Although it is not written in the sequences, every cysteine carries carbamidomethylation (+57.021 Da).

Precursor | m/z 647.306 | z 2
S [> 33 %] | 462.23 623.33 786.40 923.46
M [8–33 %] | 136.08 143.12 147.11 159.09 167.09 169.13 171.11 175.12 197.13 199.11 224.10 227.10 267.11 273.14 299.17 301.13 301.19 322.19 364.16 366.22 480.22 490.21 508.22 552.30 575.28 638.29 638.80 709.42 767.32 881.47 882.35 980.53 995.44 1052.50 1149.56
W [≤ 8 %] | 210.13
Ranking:
* GLQIDEGSGMMR [90%]
Modifications: none; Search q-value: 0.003; Taxon: Bombyx mori
Matched peaks: a2 (143.12); b2 (171.11); y1 (175.12); b3 (299.17); y7 (767.32); y8 (882.35); y9 (995.44)

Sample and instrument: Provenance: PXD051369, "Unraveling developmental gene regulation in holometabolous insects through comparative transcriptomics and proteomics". The sample under study is from Bombyx mori. Sample details: material: whole animal; time: egg, freshly laid (white); stage: egg. The peptides come from proteins digested with trypsin. Instrument: Orbitrap Exploris 480 (fragmentation by HCD).